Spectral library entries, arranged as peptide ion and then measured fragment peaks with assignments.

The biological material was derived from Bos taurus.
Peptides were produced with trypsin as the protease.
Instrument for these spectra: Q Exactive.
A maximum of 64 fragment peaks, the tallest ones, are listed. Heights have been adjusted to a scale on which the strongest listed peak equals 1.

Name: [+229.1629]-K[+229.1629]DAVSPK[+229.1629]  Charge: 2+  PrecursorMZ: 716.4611
106.720  0.026
110.072  0.377
112.087  0.033
133.043  0.038
138.055  0.211
144.066  0.026
155.127  0.052
156.123  0.036
157.132  0.068
158.130  0.030
168.066  0.029
173.150  0.088
175.118  0.153
175.157  0.130
186.153  0.038
188.160  0.126
204.087  0.065
225.098  0.027
229.168  0.041
230.170  1.000 [cleaved tag]
248.180  0.369
273.211  0.038
351.732  0.034
358.229  0.038
376.276  0.179 [y(1)+]
386.262  0.029
387.251  0.027
392.225  0.054
416.233  0.031
473.330  0.393 [y(2)+]
480.292  0.028
487.310  0.042
502.776  0.028
505.316  0.040
537.262  0.027
560.362  0.192 [y(3)+]
587.428  0.107 [b(1)+]
629.382  0.028
637.385  0.026
638.406  0.054
653.310  0.026
659.429  0.041 [y(4)+]
665.357  0.040
701.446  0.047
702.454  0.285 [b(2)+]
707.455  0.062 [precursor-H2O++]
722.366  0.051
730.466  0.159 [y(5)+]
773.490  0.093 [b(3)+]
793.413  0.032
804.473  0.034
813.451  0.029
844.564  0.058 [a(4)+]
845.486  0.063 [y(6)+]
872.560  0.211 [b(4)+]
903.439  0.040
941.581  0.050 [b(5)-H2O+]
959.596  0.159 [b(5)+]
996.971  0.030
1074.667  0.039
1202.739  0.050
1203.757  0.035
1273.795  0.121
1274.791  0.422
Conf.: firm, 99%

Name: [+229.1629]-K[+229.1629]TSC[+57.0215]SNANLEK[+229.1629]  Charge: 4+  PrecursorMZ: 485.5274
102.055  0.068 [imm E]
110.072  0.831
116.017  0.101
133.043  0.062 [imm C(cam)]
136.076  0.040
158.130  0.042
173.128  0.042
175.119  0.100
175.156  0.052
186.087  0.052 [int NA]
188.160  0.043
200.139  0.060
230.170  0.643 [cleaved tag]
244.156  0.068 [y(2)-H2O++]
248.181  0.950
254.150  0.052
287.665  0.070
294.216  0.055 [b(1)++]
331.217  0.044
344.741  0.054 [b(2)++]
374.262  0.063
376.275  1.000 [y(1)+]
379.251  0.041 [b(3)-H2O++]
386.258  0.040
387.761  0.053
388.258  0.216 [b(3)++]
396.771  0.110
403.223  0.095
417.730  0.069
422.768  0.104
426.607  0.113
453.266  0.086
454.275  0.275
467.265  0.075
467.768  0.081
468.273  0.372 [b(4)++]
469.269  0.040
487.307  0.210 [y(2)-H2O+]
491.247  0.069
497.793  0.195
502.784  0.257 [y(7)++]
504.332  0.099
505.319  0.570 [y(2)+]
511.288  0.048
511.789  0.233 [b(5)++]
516.303  0.058
520.300  0.054
543.813  0.066
546.299  0.055
554.813  0.185
559.805  0.052 [b(6)-H2O++]
566.327  0.058
566.581  0.064
568.308  0.090
568.811  0.731 [b(6)++]
590.330  0.117
604.329  0.294 [b(7)++]
618.404  0.156 [y(3)+]
638.839  0.056
639.408  0.045
639.910  0.068
647.355  0.071
652.831  0.067
661.350  0.280 [b(8)++]
Conf.: firm, 99%

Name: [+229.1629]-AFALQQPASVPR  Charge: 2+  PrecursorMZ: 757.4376
101.071  0.118 [imm Q]
110.072  0.276
112.087  0.052 [imm R-NH3]
115.087  0.055
120.081  0.157 [imm F]
133.043  0.070
136.076  0.134
140.082  0.045
158.092  0.040 [y(1)-NH3+]
169.097  0.044
173.149  0.043
175.119  0.153 [y(1)+]
175.156  0.066
188.160  0.085
219.113  0.039
226.118  0.070
229.167  0.040
230.170  1.000 [cleaved tag]
238.118  0.079 [int PAS-H2O]
242.149  0.038
248.180  0.154
255.145  0.191 [y(2)-NH3+]
256.127  0.049 [int PAS]
257.123  0.039
272.171  0.174 [y(2)+]
273.212  0.132 [a(1)+]
301.207  0.213 [b(1)+]
317.202  0.063
376.275  0.318
420.280  0.050 [a(2)+]
436.665  0.057
445.259  0.069
448.276  0.122 [b(2)+]
456.806  0.042
473.330  0.206
475.343  0.096
489.361  0.051
491.313  0.039 [a(3)+]
519.313  0.218 [b(3)+]
530.351  0.179
531.363  0.041
550.362  0.044
580.330  0.038
600.884  0.041
608.323  0.114
609.333  0.042 [y(6)-NH3+]
626.361  0.117 [y(6)+]
632.396  0.161 [b(4)+]
659.392  0.117
721.413  0.056
748.429  0.041 [precursor-H2O++]
748.934  0.045 [precursor-H2O++ 13C]
754.417  0.053 [y(7)+]
760.456  0.143 [b(5)+]
788.397  0.047
849.465  0.045
882.483  0.059 [y(8)+]
888.515  0.150 [b(6)+]
995.564  0.067 [y(9)+]
1066.606  0.079 [y(10)+]
1213.671  0.103 [y(11)+]
1284.696  0.066
1355.741  0.075
1356.745  0.227
Conf.: firm, 99%

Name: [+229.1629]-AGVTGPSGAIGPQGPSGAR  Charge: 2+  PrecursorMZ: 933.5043
110.072  0.082
112.087  0.075 [imm R-NH3]
115.087  0.070
120.081  0.056
121.029  0.055
138.055  0.330
144.066  0.073
158.093  0.074 [y(1)-NH3+]
168.066  0.093
175.119  0.357 [y(1)+]
175.156  0.100
186.076  0.074
188.160  0.123
204.086  0.115
229.167  0.070
230.170  1.000 [cleaved tag]
242.114  0.053 [int GPS]
248.181  0.204
273.212  0.301 [a(1)+]
301.207  0.373 [b(1)+]
313.151  0.061 [int PSGA]
330.235  0.054 [a(2)+]
358.228  0.613 [b(2)+]
370.173  0.058 [int QGPS]
429.302  0.497 [a(3)+]
457.297  0.713 [b(3)+]
470.237  0.081 [y(5)-NH3+]
487.259  0.110 [y(5)+]
527.256  0.160 [y(6)-NH3+]
530.351  0.064 [a(4)+]
544.284  0.144 [y(6)+]
558.346  0.401 [b(4)+]
615.367  0.258 [b(5)+]
752.368  0.094 [y(8)-NH3+]
769.398  0.143 [y(8)+]
799.452  0.063 [b(7)+]
809.390  0.155 [y(9)-NH3+]
826.418  0.315 [y(9)+]
856.472  0.115 [b(8)+]
899.512  0.159 [a(9)+]
911.485  0.100
924.504  0.129 [precursor-H2O++]
925.491  0.064
927.509  0.310 [b(9)+]
928.500  0.092
939.506  0.120 [y(10)+]
1010.542  0.062 [y(11)+]
1040.595  0.207 [b(10)+]
1067.562  0.123 [y(12)+]
1097.623  0.185 [b(11)+]
1154.598  0.072 [y(13)+]
1251.640  0.270 [y(14)+]
1308.665  0.426 [y(15)+]
1322.713  0.083
1409.713  0.490 [y(16)+]
1508.780  0.078 [y(17)+]
1565.806  0.182 [y(18)+]
1636.860  0.091
1637.832  0.075
1690.835  0.054
1691.859  0.077
1707.888  0.238
1708.883  0.297
1709.874  0.374
Conf.: firm, 99%

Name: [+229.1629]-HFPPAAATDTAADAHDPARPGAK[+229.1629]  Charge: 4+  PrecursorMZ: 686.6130
110.072  0.620 [imm H]
120.081  0.107 [imm F]
169.097  0.065 [int PA]
169.134  0.052
173.092  0.062 [int AT]
175.119  0.171
175.156  0.060
197.128  0.104
199.071  0.065 [int TD-H2O]
209.103  0.054 [int AH]
217.082  0.092 [int TD]
230.170  0.543 [cleaved tag]
248.181  0.477
253.093  0.089 [int HD]
257.652  0.119 [b(2)++]
266.149  0.112 [int PPA]
270.109  0.062
292.181  0.057
300.119  0.064
306.179  0.451 [b(3)++]
324.129  0.063 [int DAH]
325.197  0.072 [int PAR]
337.187  0.097 [int PPAA]
340.708  0.125
354.706  0.075 [b(4)++]
367.229  0.374 [b(1)+]
376.279  0.197 [y(1)+]
386.259  0.060
390.224  0.442 [b(5)++]
397.248  0.094
408.224  0.057 [int PPAAA]
411.244  0.090
416.905  0.053 [y(10)+++]
425.742  0.440 [b(6)++]
439.157  0.058 [int DAHD]
446.764  0.057
461.261  0.168 [b(7)++]
463.292  1.000 [y(7)++]
473.329  0.153
478.928  0.062 [y(12)+++]
486.303  0.098 [a(2)+]
502.778  0.090 [b(8)-H2O++]
514.297  0.862 [b(2)+]
520.806  0.078 [y(8)++]
569.297  0.103 [b(9)++]
589.337  0.126 [y(9)++]
601.387  0.202 [y(4)+]
610.816  0.125 [b(10)-H2O++]
611.326  0.071
624.854  0.445 [y(10)++]
682.369  0.351 [y(11)++]
684.435  0.089
700.420  0.073
717.887  0.322 [y(12)++]
744.397  0.060 [y(13)-H2O++]
753.405  0.192 [y(13)++]
769.456  0.059
779.441  0.132 [b(5)+]
803.929  0.159 [y(14)++]
850.477  0.123 [b(6)+]
861.442  0.139 [y(15)++]
911.965  0.086 [y(16)++]
921.517  0.089 [b(7)+]
925.579  0.226 [y(7)+]
Conf.: firm, 99%

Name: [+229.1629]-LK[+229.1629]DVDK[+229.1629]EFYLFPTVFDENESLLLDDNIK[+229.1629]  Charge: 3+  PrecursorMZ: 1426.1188
110.071  0.063
120.081  0.123 [imm F]
136.076  0.062 [imm Y]
138.055  0.484
144.065  0.051
157.132  0.074
159.132  0.061
168.065  0.188
173.149  0.066
175.155  0.074
181.096  0.105 [int PT-H2O]
186.076  0.065
188.159  0.086
199.107  0.064 [int PT]
204.086  0.251
230.169  1.000 [cleaved tag]
248.180  0.189
274.091  0.051
280.165  0.069 [int PTV-H2O]
298.175  0.055 [int PTV]
366.137  0.079
376.274  0.631 [y(1)+]
473.329  0.081
489.358  0.196 [y(2)+]
560.268  0.070 [int PTVFD]
603.401  0.524 [y(3)+]
701.403  0.054 [y(4)-NH3+]
718.426  0.390 [y(4)+]
744.475  0.085
758.468  0.280 [b(7)++]
783.391  0.061
815.540  0.238 [b(3)+]
818.001  0.167
831.499  0.057
832.002  0.360 [b(8)++]
833.454  0.306 [y(5)+]
899.027  0.052
899.536  0.300
913.036  0.090
913.533  0.610 [b(9)++]
946.539  0.290 [y(6)+]
956.078  0.143
969.585  0.144
970.075  0.797 [b(10)++]
1029.626  0.626 [b(5)+]
1030.108  0.205
1043.115  0.124
1043.611  0.814 [b(11)++]
1059.622  0.240 [y(7)+]
1133.665  0.073
1142.658  0.132 [b(13)++]
1172.707  0.085 [y(8)+]
1183.187  0.066 [b(14)-H2O++]
1192.188  0.065 [b(14)++]
1192.706  0.081
1259.741  0.144 [y(9)+]
1265.718  0.062 [b(15)++]
1323.242  0.135 [b(16)++]
1420.091  0.063
1444.781  0.055 [b(18)++]
1502.836  0.085
1503.808  0.056
1624.343  0.054 [y(23)++]
1631.880  0.089
Conf.: firm, 99%